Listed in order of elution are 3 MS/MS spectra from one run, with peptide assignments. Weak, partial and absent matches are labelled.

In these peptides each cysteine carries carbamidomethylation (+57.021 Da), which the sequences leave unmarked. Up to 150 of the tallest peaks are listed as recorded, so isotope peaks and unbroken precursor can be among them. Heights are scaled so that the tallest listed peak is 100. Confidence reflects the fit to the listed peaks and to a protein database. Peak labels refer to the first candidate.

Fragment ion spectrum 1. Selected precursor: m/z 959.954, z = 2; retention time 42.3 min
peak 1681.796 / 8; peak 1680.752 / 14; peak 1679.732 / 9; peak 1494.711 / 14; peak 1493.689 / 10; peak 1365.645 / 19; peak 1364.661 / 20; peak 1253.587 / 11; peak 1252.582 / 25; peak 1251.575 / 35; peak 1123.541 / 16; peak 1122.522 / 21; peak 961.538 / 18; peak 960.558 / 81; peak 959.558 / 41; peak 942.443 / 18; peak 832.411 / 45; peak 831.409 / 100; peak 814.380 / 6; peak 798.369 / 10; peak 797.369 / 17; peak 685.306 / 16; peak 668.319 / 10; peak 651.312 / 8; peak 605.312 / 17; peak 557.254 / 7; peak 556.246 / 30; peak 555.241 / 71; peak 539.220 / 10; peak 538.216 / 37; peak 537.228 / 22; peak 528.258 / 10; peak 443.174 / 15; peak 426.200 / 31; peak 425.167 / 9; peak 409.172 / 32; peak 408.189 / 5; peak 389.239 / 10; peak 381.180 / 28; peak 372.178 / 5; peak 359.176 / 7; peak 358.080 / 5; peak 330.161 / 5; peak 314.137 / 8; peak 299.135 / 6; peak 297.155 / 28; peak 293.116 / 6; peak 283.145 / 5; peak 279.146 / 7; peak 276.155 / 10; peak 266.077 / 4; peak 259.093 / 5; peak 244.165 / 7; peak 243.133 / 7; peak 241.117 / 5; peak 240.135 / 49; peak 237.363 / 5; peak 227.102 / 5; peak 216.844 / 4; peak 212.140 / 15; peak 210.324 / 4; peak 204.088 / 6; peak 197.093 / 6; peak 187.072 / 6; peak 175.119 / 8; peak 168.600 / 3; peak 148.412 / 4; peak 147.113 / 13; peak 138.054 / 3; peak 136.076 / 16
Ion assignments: 147.113 y1 +K, 276.155 y2 +E, 389.239 y3 +I, 605.312 y5 +SE, 831.409 y7 +PE, 1122.522 y9 +YQ, 1251.575 y10 +E, 1364.661 y11 +I, 1493.689 y12 +E, 1679.732 y14 +GE, 240.135 b2 +[Delta:H(2)C(2)]-VN, 297.155 b3 +G, 426.200 b4 +E, 555.241 b5 +E, 668.319 b6 +I, 797.369 b7 +E, 814.380 y7-NH3, 942.443 y8-NH3, 279.146 b3-H2O, 408.189 b4-H2O, 409.172 b4-NH3, 537.228 b5-H2O, 538.216 b5-NH3, 212.140 a2, 187.072 int. GE, 227.102 int. PE, 243.133 int. EI, 259.093 int. EE, 314.137 int. PES, 372.178 int. EEI, 443.174 int. PESE, 685.306 int. PESEIE, 136.076 immonium Y, 539.220 b5-NH3 M+1, 556.246 b5 M+1, 557.254 b5 M+2, 798.369 b7 M+1, 832.411 y7 M+1, 1252.582 y10 M+1, 1253.587 y10 M+2
Best hit: [Delta:H(2)C(2)]-VNGEEIEYQPESEIEK, probability 75%
Observed mass: 1917.893 Da

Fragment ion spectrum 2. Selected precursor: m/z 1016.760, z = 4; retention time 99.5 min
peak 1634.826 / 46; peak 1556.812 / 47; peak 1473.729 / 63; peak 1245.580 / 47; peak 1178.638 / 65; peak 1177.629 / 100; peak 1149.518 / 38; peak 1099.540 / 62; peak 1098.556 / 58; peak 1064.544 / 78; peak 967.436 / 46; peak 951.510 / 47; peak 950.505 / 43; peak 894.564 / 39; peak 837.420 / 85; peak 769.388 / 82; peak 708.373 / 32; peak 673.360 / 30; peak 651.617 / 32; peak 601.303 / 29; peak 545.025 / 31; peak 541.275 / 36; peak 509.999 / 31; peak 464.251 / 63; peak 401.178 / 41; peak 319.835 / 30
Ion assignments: 464.251 y4, 708.373 y6 +ML, 837.420 y7 +E, 950.505 y8 +L, 1064.544 y9 +N, 1177.629 y10 +I, 1634.826 y14, 401.178 b3 +ERD, 769.388 b7, 1098.556 b10 +DTL, 1473.729 b13 +FLD, 967.436 b9-H2O, 1149.518 b22-NH3^2, 951.510 y8 M+1, 1178.638 y10 M+1
Best hit: ERDPATVDTLFLDNAEDGQIGGLTDQLINLEMLSMVK as its M+2 isotope, probability 85%
Calculated monoisotopic mass: 4060.9973 Da
Backbone bonds with an ion: 11 of 36
Observed mass: 4063.011 Da (M+2 peak)

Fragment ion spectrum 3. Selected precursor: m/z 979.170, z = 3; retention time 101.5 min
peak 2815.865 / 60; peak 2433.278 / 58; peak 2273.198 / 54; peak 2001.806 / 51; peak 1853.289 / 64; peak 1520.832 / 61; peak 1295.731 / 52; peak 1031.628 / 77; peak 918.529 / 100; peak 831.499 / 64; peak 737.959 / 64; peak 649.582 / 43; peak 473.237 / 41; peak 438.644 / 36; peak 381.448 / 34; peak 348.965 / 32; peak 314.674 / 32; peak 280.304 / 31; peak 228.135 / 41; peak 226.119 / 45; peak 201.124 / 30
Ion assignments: 831.499 y7, 918.529 y8 +S, 1031.628 y9 +L, 1295.731 y11 +TY, 1520.832 y13 +PQ, 201.124 a2, 473.237 int. PFLD
Best hit: EVLNEVADLADMNPQTYLSPFLDVIK as its M+1 isotope, probability 60%
Observed mass: 2934.488 Da (M+1 peak)

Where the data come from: Cleaved with trypsin. Peptides were fragmented with HCD.